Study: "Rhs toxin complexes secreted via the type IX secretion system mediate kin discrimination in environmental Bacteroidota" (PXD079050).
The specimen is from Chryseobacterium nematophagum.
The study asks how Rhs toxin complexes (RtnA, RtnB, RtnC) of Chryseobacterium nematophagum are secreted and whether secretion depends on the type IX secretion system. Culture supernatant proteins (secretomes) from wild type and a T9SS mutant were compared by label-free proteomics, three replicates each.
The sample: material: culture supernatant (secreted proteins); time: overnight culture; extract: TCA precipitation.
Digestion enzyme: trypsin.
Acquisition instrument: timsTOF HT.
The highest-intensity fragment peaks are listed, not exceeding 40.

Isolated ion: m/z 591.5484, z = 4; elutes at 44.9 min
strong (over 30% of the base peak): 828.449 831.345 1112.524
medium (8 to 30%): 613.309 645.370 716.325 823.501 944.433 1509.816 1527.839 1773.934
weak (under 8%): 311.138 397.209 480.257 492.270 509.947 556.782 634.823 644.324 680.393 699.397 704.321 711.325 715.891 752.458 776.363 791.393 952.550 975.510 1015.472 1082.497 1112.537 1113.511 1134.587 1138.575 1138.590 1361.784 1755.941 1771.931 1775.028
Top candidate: ALDKGITEFYLPAIDSESHEK (high, 90%)
Elemental formula: C106H163N25O36; Mass error: -2.0 ppm; Explained intensity: 55%; Bonds covered: 9 of 20; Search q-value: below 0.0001; Protein match: TatD family deoxyribonuclease (D1632_14710, A0A3M7L7U0); Protein's organism: Chryseobacterium nematophagum; Residues the ladder does not order: A1-T7, S16-K21
Annotated peaks:
| m/z | ion |
|---|---|
| 716.325 | y6 |
| 831.345 | y7 |
| 944.433 | y8 |
| 1015.472 | y9 |
| 1112.524 | y10 |
| 613.309 | y11 2+ |
| 699.397 | b7 |
| 828.449 | b8 |
| 975.510 | b9 |
| 1138.575 | b10 |
| 311.138 | FY internal |
| 397.209 | PAID internal |